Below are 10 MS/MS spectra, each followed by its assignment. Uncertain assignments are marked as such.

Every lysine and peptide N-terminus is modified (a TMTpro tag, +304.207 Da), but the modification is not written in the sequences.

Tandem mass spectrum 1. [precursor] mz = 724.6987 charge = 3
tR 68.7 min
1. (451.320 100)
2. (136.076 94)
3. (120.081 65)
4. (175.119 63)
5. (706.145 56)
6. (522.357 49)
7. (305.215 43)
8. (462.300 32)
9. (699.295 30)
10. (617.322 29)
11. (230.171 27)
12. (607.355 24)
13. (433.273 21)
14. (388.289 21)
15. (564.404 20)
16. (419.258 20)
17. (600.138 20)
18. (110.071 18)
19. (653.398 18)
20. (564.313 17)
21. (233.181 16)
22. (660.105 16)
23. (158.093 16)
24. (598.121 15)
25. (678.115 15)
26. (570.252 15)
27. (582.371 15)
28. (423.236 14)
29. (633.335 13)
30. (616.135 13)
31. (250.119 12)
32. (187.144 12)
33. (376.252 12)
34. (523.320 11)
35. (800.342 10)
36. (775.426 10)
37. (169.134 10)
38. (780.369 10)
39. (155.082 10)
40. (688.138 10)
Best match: NC[+47.9847]ETDTLINYMAK
How sure: probable, 90%
Calculated monoisotopic mass: 2171.0736 Da | Protein match: Protein transport protein Sec24C (SEC24C, P53992)
Fragment matches: 451.32: y1; 522.36: y2; 653.40: y3; 419.26: b1; 570.25: b2; 699.30: b3; 800.34: b4; 136.08: Imm-Y; 305.22: tag ion

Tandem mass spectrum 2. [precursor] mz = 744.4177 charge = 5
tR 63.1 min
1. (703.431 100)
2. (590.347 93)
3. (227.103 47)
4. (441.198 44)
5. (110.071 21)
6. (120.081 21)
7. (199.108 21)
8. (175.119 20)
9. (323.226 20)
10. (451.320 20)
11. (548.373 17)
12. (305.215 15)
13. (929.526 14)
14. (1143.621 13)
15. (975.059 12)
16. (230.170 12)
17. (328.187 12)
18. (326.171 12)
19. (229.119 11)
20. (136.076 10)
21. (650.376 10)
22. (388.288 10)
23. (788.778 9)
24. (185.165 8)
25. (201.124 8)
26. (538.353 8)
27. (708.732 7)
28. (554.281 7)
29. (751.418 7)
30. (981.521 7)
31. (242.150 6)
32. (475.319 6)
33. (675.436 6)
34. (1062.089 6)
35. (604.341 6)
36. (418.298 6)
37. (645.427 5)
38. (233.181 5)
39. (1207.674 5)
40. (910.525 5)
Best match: GLDIPEVDLVIQSSPPKDVESYIHRSGR at M+3
How sure: uncertain, 60%
Not ruled out: another sequence or form [uncertain, 40%]
Fragment matches: 175.12: y1; 475.32: b2; 590.35: b3; 703.43: b4; 929.53: b6; 1143.62: b8; 675.44: a4; 199.11: internal PE-CO; 201.12: internal LD-CO; 227.10: internal PE; 229.12: internal LD; 242.15: internal IQ; 326.17: internal DIP; 328.19: internal VDL; 441.20: internal PEVD; 554.28: internal PEVDL; 110.07: Imm-H; 136.08: Imm-Y; 305.22: tag ion

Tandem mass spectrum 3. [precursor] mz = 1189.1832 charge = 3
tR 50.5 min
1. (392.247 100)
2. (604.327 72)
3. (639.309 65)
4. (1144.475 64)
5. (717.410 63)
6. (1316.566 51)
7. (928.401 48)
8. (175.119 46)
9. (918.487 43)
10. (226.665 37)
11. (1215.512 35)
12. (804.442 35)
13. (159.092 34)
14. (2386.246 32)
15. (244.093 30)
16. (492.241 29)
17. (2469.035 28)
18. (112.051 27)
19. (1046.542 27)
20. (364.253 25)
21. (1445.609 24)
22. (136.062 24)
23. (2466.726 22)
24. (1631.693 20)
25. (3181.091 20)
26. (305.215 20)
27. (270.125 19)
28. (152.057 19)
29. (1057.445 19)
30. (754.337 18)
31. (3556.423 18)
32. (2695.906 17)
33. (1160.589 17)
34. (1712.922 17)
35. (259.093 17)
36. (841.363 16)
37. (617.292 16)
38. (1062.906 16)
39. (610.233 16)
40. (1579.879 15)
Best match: SPDLSNQNSDQANEEWETASESSDFTSER at M+1
How sure: favoured, 75%
Not ruled out: SPDLSNQNSDQAN[+0.9840]EEWETASESSDFTSER [outside chance, 15%]
Either deamidation, or the instrument picked a heavier isotope.
Protein match: Protein PRRC2A (PRRC2A, P48634)
Fragment matches under the best match: 175.12: y1; 492.24: y4; 639.31: y5; 754.34: y6; 841.36: y7; 928.40: y8; 1057.45: y9; 1144.48: y10; 1215.51: y11; 1316.57: y12; 1445.61: y13; 1631.69: y14; 392.25: b1; 604.33: b3; 717.41: b4; 804.44: b5; 918.49: b6; 1046.54: b7; 1160.59: b8; 364.25: a1; 244.09: internal DQ; 259.09: internal EE; 159.09: Imm-W; 305.22: tag ion

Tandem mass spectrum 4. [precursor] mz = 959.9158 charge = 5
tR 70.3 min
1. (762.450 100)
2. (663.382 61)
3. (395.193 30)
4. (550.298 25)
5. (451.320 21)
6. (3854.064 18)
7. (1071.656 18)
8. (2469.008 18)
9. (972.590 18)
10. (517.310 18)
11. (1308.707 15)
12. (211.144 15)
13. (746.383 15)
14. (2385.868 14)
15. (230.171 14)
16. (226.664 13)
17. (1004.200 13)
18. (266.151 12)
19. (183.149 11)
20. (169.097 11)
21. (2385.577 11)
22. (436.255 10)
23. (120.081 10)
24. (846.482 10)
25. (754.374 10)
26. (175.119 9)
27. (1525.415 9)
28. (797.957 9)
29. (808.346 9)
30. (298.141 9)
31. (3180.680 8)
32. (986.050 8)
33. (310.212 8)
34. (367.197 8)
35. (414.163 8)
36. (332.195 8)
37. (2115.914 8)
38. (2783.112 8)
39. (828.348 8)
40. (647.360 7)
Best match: MNIVPIVNTNDAVVPPAEPNSDLQGVNVISVKDNDSLAAR at M+1
How sure: favoured, 65%
Not ruled out: MNIVPIVNTN[+0.9840]DAVVPPAEPNSDLQGVNVISVKDNDSLAAR [outside chance, 15%]; MNIVPIVN[+0.9840]TNDAVVPPAEPNSDLQGVNVISVKDNDSLAAR [outside chance, 5%]; another sequence or form [outside chance, 15%]
Either deamidation, or the instrument picked a heavier isotope.
Protein match: Delta-1-pyrroline-5-carboxylate synthase (ALDH18A1, P54886)
Fragment matches under the best match: 175.12: y1; 517.31: y5; 746.38: y7; 647.36: y9^2; 846.48: y13^2; 1308.71: y22^2; 1004.20: y26^3; 436.26: b1; 550.30: b2; 663.38: b3; 762.45: b4; 972.59: b6; 1071.66: b7; 169.10: internal PA; 183.15: internal PI-CO; 211.14: internal PI; 266.15: internal PPA; 298.14: internal PAE; 310.21: internal IVP; 395.19: internal PPAE; 414.16: internal PNSD

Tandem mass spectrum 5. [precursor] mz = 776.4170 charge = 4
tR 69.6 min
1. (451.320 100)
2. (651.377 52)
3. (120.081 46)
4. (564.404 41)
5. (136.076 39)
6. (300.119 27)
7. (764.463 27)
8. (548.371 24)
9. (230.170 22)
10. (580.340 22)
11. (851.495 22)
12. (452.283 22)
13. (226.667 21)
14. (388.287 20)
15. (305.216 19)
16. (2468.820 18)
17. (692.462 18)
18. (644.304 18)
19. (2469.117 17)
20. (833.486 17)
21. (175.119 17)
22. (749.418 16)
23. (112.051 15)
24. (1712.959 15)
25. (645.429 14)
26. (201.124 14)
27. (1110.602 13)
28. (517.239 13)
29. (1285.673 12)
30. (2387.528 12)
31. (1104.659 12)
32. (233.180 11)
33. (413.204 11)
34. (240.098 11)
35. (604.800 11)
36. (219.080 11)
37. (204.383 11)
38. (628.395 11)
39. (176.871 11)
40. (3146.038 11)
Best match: FQALSMQSSPN[+0.9840]GQFVAPSDIQLK
How sure: uncertain, 60%
Not ruled out: FQALSMQSSPNGQFVAPSDIQLK at M+1 [outside chance, 30%]; another sequence or form [outside chance, 10%]
Either deamidation, or the instrument picked a heavier isotope.
Protein match: Zinc finger MYM-type protein 2 (ZMYM2, Q9UBW7)
Fragment matches under the best match: 451.32: y1; 564.40: y2; 692.46: y3; 1104.66: y7; 452.28: b1; 580.34: b2; 651.38: b3; 764.46: b4; 851.50: b5; 1110.60: b7; 833.49: b5-H2O; 201.12: internal LS; 219.08: internal SM; 300.12: internal SPN[+0.9840]; 413.20: internal PSDI; 644.30: internal PN[+0.9840]GQFV; 120.08: Imm-F; 305.22: tag ion

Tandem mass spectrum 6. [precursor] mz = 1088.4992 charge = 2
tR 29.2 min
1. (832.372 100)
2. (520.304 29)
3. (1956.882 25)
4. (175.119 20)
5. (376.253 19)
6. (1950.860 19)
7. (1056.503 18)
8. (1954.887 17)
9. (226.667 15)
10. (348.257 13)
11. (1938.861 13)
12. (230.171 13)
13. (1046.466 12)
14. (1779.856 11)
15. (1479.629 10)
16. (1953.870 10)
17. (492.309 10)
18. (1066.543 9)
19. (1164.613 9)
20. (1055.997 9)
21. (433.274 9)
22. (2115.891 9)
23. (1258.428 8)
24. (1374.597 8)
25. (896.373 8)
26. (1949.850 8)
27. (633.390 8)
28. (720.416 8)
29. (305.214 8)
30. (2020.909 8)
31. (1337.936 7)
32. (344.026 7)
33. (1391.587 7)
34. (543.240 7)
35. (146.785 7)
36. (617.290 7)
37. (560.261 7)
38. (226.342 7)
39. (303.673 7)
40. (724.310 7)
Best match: AGSISSEEVDGSQGNM[+15.9949]MR at M+1
How sure: uncertain, 45%
Not ruled out: AGSISSEEVDGSQGNMM[+15.9949]R at M+1 [uncertain, 45%]
Same sequence; the site is what is uncertain.
Protein match: Biorientation of chromosomes in cell division protein 1-like 1 (BOD1L1, Q8NFC6)
Fragment matches under the best match: 175.12: y1; 896.37: y8; 376.25: b1; 433.27: b2; 520.30: b3; 633.39: b4; 720.42: b5; 1164.61: b9; 560.26: y5-CH4SO; 832.37: y8-CH4SO; 1046.47: y10-CH4SO; 1391.59: y13-CH4SO; 348.26: a1; 492.31: a3; 305.21: tag ion

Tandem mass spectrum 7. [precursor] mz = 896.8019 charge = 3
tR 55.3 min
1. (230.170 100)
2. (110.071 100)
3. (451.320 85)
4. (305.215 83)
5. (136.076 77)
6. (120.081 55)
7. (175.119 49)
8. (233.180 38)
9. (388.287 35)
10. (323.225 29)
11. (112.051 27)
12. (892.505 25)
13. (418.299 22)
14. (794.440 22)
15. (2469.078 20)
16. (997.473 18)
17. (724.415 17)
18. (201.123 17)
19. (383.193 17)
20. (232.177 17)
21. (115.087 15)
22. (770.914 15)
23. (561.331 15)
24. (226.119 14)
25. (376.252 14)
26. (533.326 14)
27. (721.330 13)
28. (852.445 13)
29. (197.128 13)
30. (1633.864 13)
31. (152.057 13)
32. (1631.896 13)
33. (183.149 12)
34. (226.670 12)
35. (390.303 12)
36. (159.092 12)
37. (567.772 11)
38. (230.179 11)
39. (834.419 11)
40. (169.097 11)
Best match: LDFNPDRYLQDNPASGEK at M+1
How sure: probable, 85%
Not ruled out: another sequence or form [outside chance, 15%]
Calculated monoisotopic mass: 2686.3848 Da | Protein match: Lanosterol 14-alpha demethylase (CYP51A1, Q16850)
Fragment matches: 451.32: y1; 724.42: y4; 892.51: y6; 418.30: b1; 533.33: b2; 794.44: b4; 390.30: a1; 120.08: Imm-F; 136.08: Imm-Y; 305.22: tag ion

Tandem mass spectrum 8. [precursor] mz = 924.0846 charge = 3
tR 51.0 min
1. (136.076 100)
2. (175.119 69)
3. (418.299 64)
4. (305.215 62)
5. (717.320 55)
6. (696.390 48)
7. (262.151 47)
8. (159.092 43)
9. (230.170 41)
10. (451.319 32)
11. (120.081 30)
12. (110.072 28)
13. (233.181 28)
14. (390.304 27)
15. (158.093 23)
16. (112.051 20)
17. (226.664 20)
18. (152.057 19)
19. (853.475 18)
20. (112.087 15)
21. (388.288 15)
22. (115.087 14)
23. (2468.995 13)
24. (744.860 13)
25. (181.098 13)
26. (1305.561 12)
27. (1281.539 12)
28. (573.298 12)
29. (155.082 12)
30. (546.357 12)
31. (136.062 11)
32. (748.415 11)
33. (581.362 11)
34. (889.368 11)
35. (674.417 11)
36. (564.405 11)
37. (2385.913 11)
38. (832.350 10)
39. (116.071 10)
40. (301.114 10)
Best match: GREFYSEWETYQGDYYESR at M+1
How sure: probable, 90%
Calculated monoisotopic mass: 2768.2315 Da | Protein match: Msx2-interacting protein (SPEN, Q96T58)
Fragment matches: 175.12: y1; 262.15: y2; 717.32: y5; 832.35: y6; 889.37: y7; 1281.54: y10; 744.86: b9^2; 158.09: y1-NH3; 301.11: internal QGD; 112.09: Imm-R-NH3; 120.08: Imm-F; 136.08: Imm-Y; 159.09: Imm-W; 305.22: tag ion

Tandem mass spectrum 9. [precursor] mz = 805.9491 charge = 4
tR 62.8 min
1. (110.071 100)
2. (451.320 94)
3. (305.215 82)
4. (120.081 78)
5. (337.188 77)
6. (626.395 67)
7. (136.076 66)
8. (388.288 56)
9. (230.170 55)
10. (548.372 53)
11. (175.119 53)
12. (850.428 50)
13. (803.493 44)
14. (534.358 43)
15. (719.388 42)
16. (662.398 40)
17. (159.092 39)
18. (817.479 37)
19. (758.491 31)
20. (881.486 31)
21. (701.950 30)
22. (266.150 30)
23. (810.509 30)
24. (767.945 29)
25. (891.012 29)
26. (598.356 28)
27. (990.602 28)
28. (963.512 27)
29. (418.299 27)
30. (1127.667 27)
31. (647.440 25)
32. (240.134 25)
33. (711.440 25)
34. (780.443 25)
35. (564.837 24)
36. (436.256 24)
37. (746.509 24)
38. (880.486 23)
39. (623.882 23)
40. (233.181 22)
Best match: IEGDMIVCAAYAHELPKYGVK at M+1
How sure: probable, 90%
Calculated monoisotopic mass: 3218.7653 Da | Protein match: Large ribosomal subunit protein uL18 (RPL5, P46777)
Fragment matches: 451.32: y1; 418.30: b1; 719.39: b4; 850.43: b5; 963.51: b6; 110.07: Imm-H; 136.08: Imm-Y; 305.22: tag ion

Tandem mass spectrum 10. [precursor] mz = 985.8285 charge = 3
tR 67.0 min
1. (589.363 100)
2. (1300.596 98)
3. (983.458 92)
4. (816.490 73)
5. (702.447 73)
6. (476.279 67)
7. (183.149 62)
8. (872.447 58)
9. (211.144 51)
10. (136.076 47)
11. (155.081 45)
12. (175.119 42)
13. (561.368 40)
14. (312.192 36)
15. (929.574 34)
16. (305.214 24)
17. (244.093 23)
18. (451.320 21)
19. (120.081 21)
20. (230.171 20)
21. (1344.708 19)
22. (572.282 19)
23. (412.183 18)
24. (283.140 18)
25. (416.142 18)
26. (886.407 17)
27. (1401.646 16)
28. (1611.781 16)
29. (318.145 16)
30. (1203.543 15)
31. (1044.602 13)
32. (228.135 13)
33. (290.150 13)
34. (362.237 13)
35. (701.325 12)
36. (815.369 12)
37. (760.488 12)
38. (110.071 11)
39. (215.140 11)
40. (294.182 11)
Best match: GNILNLN[+0.9840]GAGDPLTPGYPANEYAYR
How sure: probable, 90%
Calculated monoisotopic mass: 2954.4735 Da | Protein match: Glutamate carboxypeptidase 2 (FOLH1, Q04609)
Fragment matches: 175.12: y1; 572.28: y4; 701.33: y5; 815.37: y6; 886.41: y7; 983.46: y8; 1203.54: y10; 1300.60: y11; 1401.65: y12; 1611.78: y14; 362.24: b1; 476.28: b2; 589.36: b3; 702.45: b4; 816.49: b5; 929.57: b6; 1044.60: b7; 1344.71: b11; 561.37: a3; 155.08: internal PG; 183.15: internal PL-CO; 211.14: internal PL; 215.14: internal LT; 228.14: internal NI; 244.09: internal NE; 283.14: internal PAN; 294.18: internal PLT-H2O; 312.19: internal PLT; 318.15: internal PGY; 412.18: internal PANE; 136.08: Imm-Y; 305.21: tag ion

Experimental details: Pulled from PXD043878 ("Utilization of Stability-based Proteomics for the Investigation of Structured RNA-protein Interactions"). Sampled organism(s): Homo sapiens. LNCaP nuclear lysates treated with RNA ligands; SPROX, TPP or triple helix pulldown; iFASP digestion, TMT 16-plex labelling, offline C18 cleanup; LC-MS/MS on Orbitrap Exploris 480. The proteins had been digested by trypsin. Fragment spectra were generated by HCD and measured on Orbitrap Exploris 480.